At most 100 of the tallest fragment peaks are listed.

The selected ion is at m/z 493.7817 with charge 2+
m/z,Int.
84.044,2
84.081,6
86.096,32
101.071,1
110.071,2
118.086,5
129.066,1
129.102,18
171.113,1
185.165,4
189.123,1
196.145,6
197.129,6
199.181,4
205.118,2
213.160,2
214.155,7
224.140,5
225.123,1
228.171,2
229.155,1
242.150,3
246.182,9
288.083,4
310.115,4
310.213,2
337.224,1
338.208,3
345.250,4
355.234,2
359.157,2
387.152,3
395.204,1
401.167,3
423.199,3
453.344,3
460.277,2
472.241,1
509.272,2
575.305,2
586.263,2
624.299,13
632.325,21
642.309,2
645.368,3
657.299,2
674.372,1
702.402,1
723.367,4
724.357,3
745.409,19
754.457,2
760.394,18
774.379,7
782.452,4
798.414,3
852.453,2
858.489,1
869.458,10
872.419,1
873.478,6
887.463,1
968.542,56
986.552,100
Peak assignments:
118.09  y1 +V
246.18  y2 +K
345.25  y3 +V
460.28  y4 +D
575.31  y5 +D
632.33  y6 +G
745.41  y7 +I
858.49  y8 +L
242.15  b2 +QL
355.23  b3 +I
642.31  b6 +GDD
228.17  y2-H2O
229.16  y2-NH3
224.14  b2-H2O
225.12  b2-NH3
337.22  b3-H2O
338.21  b3-NH3
509.27  b5-H2O
624.30  b6-H2O
723.37  b7-H2O
724.36  b7-NH3
852.45  b8-NH3
101.07  a1
214.16  a2
986.55  prec
288.08  GDD internal
387.15  GDDV internal
401.17  IGDD internal
84.04  immonium Q-NH3
84.08  immonium K-NH3
86.10  immonium L/I
Interpretation: QLIGDDVKV
Confidence in the match: secure
Monoisotopic mass: 985.5444 Da
Precursor mass error: +4.5 ppm
Matched intensity: 60%
Cleavages seen: 8 of 8
Protein: Vacuolar protein sorting-associated protein 29 (VPS29, Q9UBQ0)
Position in protein: 166-174
Neutral mass: 985.549 Da

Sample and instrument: This one is from Homo sapiens. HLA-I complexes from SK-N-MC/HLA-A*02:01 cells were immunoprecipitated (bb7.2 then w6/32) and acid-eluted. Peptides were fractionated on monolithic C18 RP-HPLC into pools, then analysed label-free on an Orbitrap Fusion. Conditions of this sample: run type: fraction series; strain: SK-N-MC expressing HLA-A*02:01; material: cells; health: Ewing sarcoma; treatment: untreated; extract: HLA class I peptides (bb7.2 immunoprecipitation); fraction: 8. Sample preparation did not include digestion with a protease. Instrument = Orbitrap Fusion.